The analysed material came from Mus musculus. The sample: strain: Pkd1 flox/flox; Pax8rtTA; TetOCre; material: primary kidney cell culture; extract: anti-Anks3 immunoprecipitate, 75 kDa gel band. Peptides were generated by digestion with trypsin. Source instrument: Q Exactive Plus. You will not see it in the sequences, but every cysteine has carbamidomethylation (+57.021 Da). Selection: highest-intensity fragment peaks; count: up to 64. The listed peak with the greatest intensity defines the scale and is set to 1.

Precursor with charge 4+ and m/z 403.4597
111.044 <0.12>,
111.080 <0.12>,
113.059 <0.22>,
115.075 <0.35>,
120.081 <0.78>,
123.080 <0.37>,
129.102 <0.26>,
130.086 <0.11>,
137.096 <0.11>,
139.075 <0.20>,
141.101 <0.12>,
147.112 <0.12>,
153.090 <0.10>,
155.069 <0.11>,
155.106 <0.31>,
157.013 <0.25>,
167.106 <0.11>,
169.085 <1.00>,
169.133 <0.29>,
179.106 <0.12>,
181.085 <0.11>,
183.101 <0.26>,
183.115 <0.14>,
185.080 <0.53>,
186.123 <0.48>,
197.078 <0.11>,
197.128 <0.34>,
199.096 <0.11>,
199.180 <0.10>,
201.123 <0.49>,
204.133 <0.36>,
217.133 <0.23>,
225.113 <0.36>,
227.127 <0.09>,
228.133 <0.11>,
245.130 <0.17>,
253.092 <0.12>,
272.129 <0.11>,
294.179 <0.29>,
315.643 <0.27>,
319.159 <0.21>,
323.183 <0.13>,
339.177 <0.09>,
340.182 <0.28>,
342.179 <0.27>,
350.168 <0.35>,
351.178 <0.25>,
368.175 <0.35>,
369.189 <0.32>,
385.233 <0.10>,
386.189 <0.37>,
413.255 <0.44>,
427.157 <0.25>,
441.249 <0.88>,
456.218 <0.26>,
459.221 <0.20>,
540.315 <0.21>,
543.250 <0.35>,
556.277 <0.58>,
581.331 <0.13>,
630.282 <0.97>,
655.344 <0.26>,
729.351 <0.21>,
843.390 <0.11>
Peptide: VPPFVDLNVSSHDGK
How sure: confident
Next best: none found
Modified residues: none
Formula: C72H111N19O23
Mass error: -0.2 ppm
Share of listed intensity explained: 49%
Cleavages seen: 13 of 14
From protein: ATP-dependent RNA helicase DDX18 (Ddx18, Q8K363)
Location: 607-621
Species: Mus musculus
Observed mass: 1609.810 Da
Stretches of unproven order: V1-P2
Peaks accounted for: {"120.081": "F immonium", "129.102": "y1-H2O", "130.086": "y1-NH3", "147.112": "y1", "169.133": "a2", "186.123": "y2-H2O", "197.128": "b2", "204.133": "y2", "272.129": "y5 2+", "294.179": "b3", "315.643": "y6 2+", "319.159": "y3", "342.179": "internal PPF", "413.255": "a4", "427.157": "internal SSHD", "441.249": "b4", "456.218": "y4", "459.221": "internal PFVD", "540.315": "b5", "543.250": "y5", "556.277": "internal PPFVD", "630.282": "y6", "655.344": "b6", "729.351": "y7", "843.390": "y8"}